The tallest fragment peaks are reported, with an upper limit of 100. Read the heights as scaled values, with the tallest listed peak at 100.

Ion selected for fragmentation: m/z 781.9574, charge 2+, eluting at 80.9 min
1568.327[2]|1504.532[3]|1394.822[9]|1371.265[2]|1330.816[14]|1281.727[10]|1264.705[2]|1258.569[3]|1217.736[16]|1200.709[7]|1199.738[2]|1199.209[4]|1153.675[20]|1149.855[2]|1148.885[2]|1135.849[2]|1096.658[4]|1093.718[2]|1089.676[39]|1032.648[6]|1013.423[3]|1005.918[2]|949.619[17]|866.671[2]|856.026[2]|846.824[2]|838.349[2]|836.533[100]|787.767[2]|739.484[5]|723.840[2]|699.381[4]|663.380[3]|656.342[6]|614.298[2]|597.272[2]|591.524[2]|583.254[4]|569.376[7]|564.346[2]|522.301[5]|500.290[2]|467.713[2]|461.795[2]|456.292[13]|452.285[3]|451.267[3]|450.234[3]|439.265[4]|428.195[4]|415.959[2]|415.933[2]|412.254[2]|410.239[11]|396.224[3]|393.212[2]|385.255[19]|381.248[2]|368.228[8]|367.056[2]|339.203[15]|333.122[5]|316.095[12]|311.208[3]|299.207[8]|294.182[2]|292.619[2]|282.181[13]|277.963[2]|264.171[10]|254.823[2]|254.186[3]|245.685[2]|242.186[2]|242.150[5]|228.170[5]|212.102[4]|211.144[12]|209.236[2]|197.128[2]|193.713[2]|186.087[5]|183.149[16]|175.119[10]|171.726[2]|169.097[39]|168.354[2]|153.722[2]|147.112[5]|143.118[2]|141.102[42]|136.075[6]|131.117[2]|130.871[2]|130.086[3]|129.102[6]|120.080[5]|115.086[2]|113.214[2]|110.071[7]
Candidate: APLQGM(ox)LPGLLAPLR - high, 99%
Chemical formula: C71H123N19O18S
Precursor error: -0.7 ppm
Explained intensity: 73%
Protein: Collagen alpha-3(VI) chain (COL6A3, P12111)
Neutral mass: 1561.900 Da
Stretches of unproven order: A1-P2, G9-L10, P13-L14
Interpreted peaks:
* 141.102 = a(2)
* 169.097 = b(2)
* 175.119 = y(1)
* 183.149 = int. PL-28
* 186.087 = int. QG
* 211.144 = int. PL
* 242.150 = int. LQ
* 254.186 = a(3)
* 264.171 = b(3)-18
* 282.181 = b(3)
* 333.122 = int. QGM(ox)
* 339.203 = int. PLQ
* 368.228 = y(3)-17
* 381.248 = int. LPGL
* 385.255 = y(3)
* 393.212 = b(4)-17
* 396.224 = int. PLQG
* 410.239 = b(4)
* 439.265 = y(4)-17
* 450.234 = b(5)-17
* 452.285 = int. PGLLA
* 456.292 = y(4)
* 569.376 = y(5)
* 597.272 = b(6)-17
* 614.298 = b(6)
* 656.342 = int. PLQGM(ox)L
* 663.380 = b(7)-64
* 739.484 = y(7)
* 836.533 = y(8)
* 949.619 = y(9)
* 1032.648 = y(10)-64
* 1089.676 = y(11)-64
* 1096.658 = y(10)
* 1153.675 = y(11)
* 1217.736 = y(12)-64
* 1264.705 = y(12)-17
* 1281.727 = y(12)
* 1330.816 = y(13)-64
* 1394.822 = y(13)

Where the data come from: Organism of origin: Homo sapiens. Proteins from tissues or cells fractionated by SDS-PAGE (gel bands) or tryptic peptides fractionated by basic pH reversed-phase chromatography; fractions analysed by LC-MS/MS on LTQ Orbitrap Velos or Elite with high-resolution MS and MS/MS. Conditions of this sample: clinical group: histologically normal; time: adult; material: heart; extract: basic reversed-phase peptide fractionation; method: basic reversed-phase fractionation, LTQ Orbitrap Elite; fraction: 21. The technique used to fragment the peptides was HCD.